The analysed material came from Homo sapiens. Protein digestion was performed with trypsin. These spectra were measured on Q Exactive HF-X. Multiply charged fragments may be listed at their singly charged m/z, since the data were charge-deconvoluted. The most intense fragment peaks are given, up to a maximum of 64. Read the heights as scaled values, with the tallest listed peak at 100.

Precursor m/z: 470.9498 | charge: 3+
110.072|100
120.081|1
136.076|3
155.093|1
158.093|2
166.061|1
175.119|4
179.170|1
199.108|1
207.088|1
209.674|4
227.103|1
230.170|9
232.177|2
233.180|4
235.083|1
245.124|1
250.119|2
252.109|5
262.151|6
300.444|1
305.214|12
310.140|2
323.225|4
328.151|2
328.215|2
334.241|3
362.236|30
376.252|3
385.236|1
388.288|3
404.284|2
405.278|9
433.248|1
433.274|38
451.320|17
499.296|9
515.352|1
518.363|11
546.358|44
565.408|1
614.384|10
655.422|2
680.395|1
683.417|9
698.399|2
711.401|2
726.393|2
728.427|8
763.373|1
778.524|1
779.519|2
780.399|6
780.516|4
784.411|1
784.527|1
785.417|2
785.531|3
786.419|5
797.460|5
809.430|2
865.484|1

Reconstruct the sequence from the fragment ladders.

From precursor m/z 470.9498 and charge 3+, the neutral mass comes to 1409.828 Da.

y fragments, read from the C-terminus, starting with one water and one proton (19.018):
y1 451.320: +432.302 = K(+304.21)
y2 614.384: +163.064 = Y
y3 728.427: +114.043 = N
y4 865.484: +137.057 = H
MH+ exceeds the last y ion by 545.35, corresponding to a gap, perhaps L/I + Q, after taking off the terminal +304.21

In the b series, reading runs from the N-terminus and begins at a proton (1.007):
b1 362.236: +361.229 = G with the terminal +304.21
b2 433.274: +71.038 = A
b3 546.358: +113.084 = L/I
b4 683.417: +137.059 = H
b5 797.460: +114.043 = N
Delta mass, final b ion to full peptide (MH+ minus water): 595.36 = a gap, perhaps K(+304.21) + Y

Peptide matched to the spectrum: [TMTpro]-GALHNYK[TMTpro], computed mass 1409.828 Da. Note that the steps do not separate L from I.

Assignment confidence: 0.99
Fragment assignments: 110.072 (Imm-H) | 136.076 (Imm-Y) | 252.109 (int(HN)) | 305.214 (cleaved tag) | 334.241 (a1) | 362.236 (b1) | 405.278 (a2) | 433.248 (y4^2) | 433.274 (b2) | 451.320 (y1) | 518.363 (a3) | 546.358 (b3) | 614.384 (y2) | 655.422 (a4) | 683.417 (b4) | 711.401 (y3-17) | 728.427 (y3) | 797.460 (b5) | 865.484 (y4)